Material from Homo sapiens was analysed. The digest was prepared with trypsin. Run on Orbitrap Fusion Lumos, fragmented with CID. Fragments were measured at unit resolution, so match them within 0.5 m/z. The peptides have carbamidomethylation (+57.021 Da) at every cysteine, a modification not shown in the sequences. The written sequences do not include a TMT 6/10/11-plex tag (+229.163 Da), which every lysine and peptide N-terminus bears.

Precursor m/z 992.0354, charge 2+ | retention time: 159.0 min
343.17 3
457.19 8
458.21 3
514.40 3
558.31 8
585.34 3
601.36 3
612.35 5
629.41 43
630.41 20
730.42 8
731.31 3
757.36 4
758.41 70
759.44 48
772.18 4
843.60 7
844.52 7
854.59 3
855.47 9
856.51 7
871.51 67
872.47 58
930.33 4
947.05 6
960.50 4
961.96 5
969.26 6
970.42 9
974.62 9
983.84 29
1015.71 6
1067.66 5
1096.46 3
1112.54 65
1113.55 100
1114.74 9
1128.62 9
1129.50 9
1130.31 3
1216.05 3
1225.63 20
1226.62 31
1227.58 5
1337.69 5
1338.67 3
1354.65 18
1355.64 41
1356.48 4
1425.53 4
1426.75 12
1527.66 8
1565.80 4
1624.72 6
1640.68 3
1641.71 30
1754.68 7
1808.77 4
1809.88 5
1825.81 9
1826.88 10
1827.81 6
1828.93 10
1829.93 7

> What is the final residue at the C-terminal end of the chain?
R, that is, arginine.

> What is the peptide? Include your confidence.
LNTAEIPCPEPIMLR
Confidence: 99%
Lower-ranked matches: none close

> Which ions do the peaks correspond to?
y6 or b5 (758.41), b6 (871.51), y9 (1112.54), y5 or b4 (629.41), precursor-NH3^2 (983.84), y10 or b9 (1225.63), y11 or b10 (1354.65), y7 (855.47), b8 (1128.62), b2 (457.19), b3 (558.31), a5 (730.42), a6 (843.60), b6-NH3 (854.59), a4 (601.36), b1 (343.17), y14 (1640.68), y4-H2O (514.40), b2 isotope (458.21)

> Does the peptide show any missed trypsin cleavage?
Zero missed sites.

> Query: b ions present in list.
b1, b2, b3, b6 and b8.